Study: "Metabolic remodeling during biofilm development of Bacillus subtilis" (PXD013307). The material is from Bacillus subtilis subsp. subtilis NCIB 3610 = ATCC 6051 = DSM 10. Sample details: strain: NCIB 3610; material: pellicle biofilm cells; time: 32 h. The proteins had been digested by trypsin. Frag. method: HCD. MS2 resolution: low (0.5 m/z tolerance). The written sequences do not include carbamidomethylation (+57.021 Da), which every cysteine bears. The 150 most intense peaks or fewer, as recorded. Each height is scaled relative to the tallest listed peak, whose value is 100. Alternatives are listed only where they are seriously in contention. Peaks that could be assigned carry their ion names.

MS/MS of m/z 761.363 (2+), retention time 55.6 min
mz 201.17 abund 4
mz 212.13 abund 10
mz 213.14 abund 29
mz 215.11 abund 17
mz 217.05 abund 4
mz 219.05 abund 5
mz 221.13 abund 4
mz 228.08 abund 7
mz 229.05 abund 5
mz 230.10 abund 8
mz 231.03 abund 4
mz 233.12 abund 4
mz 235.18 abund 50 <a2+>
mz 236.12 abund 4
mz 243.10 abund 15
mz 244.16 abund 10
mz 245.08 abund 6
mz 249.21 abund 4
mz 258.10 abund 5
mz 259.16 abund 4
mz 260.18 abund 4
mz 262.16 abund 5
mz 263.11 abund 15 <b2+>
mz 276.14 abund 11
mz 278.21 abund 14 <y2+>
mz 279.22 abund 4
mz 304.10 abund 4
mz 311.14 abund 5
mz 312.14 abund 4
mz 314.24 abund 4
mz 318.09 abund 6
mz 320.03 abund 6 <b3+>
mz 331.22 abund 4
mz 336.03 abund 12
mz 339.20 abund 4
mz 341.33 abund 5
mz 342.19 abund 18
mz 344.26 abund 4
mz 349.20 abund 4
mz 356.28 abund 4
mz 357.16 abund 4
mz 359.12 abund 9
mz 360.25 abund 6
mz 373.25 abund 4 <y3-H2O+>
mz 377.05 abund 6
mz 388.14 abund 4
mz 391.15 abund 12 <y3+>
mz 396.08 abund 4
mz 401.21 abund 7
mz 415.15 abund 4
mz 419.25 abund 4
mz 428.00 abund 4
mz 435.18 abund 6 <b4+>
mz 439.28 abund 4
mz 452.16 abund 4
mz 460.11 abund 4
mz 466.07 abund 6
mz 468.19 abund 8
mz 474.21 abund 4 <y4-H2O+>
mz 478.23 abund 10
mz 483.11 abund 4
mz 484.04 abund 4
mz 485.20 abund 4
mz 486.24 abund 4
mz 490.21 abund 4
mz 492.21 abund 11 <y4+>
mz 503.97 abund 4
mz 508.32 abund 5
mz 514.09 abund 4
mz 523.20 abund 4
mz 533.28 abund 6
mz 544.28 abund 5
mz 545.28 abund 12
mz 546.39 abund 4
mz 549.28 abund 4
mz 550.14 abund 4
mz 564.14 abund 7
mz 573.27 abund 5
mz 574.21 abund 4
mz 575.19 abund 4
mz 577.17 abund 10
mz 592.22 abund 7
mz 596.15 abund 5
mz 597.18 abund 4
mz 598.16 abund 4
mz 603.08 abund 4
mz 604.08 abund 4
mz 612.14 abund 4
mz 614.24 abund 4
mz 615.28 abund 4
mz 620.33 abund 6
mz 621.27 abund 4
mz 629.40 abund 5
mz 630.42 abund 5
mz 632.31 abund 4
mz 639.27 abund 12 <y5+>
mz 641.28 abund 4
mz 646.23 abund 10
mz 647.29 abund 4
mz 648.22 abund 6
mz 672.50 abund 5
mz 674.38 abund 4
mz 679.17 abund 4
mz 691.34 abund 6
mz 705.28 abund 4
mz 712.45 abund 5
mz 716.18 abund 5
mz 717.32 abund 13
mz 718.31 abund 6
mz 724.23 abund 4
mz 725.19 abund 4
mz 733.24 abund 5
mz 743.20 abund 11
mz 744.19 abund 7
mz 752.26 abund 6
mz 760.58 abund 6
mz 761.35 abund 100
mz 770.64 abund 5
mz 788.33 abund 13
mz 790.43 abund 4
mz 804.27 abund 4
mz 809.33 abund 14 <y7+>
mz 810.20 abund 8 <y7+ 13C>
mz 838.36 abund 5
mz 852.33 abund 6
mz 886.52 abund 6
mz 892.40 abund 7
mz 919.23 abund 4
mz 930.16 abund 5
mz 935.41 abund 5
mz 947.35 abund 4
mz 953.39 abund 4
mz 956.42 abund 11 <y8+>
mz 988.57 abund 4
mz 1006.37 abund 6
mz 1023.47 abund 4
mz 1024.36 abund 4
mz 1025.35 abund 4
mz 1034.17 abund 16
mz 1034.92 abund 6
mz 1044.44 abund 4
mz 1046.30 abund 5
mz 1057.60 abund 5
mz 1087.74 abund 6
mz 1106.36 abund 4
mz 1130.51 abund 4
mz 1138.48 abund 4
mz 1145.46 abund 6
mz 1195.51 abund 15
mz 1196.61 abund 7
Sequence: VYGDMM[Oxidation]GLFTIMK (very likely) or VYGDM[Oxidation]MGLFTIMK (long shot)
Positional isomers that this scan does not fully resolve.
Modified residues: oxidation on M6 | Calculated mass: 1520.7077 Da | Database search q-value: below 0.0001 | Measured neutral mass: 1520.711 Da | Residues whose order the peaks leave open: V1-Y2, G7-L8, M12-K13